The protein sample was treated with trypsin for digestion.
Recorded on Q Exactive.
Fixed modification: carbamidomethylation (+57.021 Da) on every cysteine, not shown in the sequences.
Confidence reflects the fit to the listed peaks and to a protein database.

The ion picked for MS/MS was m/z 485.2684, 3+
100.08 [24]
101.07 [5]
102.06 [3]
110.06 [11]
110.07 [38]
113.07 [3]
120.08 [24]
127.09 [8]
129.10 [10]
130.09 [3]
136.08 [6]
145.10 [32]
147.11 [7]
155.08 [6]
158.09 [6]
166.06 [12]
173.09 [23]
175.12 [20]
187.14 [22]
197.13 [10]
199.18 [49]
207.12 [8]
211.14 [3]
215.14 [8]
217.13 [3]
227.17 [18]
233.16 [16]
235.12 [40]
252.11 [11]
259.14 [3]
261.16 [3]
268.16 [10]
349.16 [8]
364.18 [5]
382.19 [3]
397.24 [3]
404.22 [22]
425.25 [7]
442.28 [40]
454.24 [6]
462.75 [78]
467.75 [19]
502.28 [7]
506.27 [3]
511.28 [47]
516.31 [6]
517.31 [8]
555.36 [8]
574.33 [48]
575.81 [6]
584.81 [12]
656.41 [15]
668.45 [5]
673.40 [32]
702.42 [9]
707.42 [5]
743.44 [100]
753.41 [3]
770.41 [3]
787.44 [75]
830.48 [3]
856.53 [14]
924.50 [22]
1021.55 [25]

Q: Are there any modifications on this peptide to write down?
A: No, none.

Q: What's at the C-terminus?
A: R = arginine.

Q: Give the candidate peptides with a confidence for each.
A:
  ATIFPHNVGLGATR - 0.99

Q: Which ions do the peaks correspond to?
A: 110.07 (H immonium), 120.08 (F immonium), 145.10 (a2), 155.08 (b2-18), 158.09 (y1-17), 173.09 (b2), 175.12 (y1), 187.14 (internal-TI-28), 197.13 (internal-TI-18), 207.12 (internal-PH-28), 215.14 (internal-TI), 233.16 (internal-IF-28), 235.12 (internal-PH), 252.11 (internal-HN), 259.14 (y2-17), 261.16 (internal-IF), 268.16 (b3-18), 349.16 (internal-PHN), 404.22 (y4), 454.24 (y9-17^2), 462.75 (y9^2), 502.28 (y10-18^2), 511.28 (y10^2), 517.31 (y5), 574.33 (y6), 575.81 (y11-18^2), 584.81 (y11^2), 673.40 (y7), 770.41 (y8-17), 787.44 (y8), 924.50 (y9), 1021.55 (y10)

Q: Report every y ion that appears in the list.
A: y1, y4, y5, y6, y7, y8, y9, y10 and y11.

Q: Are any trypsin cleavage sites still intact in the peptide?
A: Count: 0.

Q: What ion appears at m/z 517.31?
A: m/z 517.31: y5, the last 5 residues (LGATR), charge 1+.